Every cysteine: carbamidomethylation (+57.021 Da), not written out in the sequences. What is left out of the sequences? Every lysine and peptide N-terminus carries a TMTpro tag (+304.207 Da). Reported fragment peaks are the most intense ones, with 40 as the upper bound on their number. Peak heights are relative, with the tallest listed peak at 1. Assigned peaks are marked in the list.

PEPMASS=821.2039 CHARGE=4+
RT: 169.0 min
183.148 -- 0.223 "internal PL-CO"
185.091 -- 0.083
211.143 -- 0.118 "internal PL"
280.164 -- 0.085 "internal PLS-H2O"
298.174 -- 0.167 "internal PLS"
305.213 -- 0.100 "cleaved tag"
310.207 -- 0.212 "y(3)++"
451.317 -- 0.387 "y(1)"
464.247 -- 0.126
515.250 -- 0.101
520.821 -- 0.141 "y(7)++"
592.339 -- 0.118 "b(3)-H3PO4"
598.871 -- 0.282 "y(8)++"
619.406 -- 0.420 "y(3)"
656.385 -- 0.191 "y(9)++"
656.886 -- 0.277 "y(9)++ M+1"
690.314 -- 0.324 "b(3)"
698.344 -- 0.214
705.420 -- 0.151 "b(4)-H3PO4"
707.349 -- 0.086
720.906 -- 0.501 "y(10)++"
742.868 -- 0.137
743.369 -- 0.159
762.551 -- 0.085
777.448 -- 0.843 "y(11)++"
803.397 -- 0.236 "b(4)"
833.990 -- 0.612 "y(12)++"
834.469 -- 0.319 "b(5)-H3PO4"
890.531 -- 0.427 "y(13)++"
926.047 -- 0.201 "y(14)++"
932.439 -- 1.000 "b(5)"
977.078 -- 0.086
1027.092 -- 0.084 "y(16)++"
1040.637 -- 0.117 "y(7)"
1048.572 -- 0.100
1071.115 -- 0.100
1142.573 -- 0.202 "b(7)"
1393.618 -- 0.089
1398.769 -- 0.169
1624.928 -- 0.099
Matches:
  S[Phospho]FALEPLSTTALILEDRPPNLPAK, probability 0.90
Elemental formula: C134[13C]14H244N31[15N]4O45P
Theoretical neutral mass: 3280.7969 Da
Precursor mass error: -3.2 ppm
Observed mass: 3280.786 Da

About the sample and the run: Conditions of this sample: fraction: 6. Protease used: trypsin. These are HCD spectra.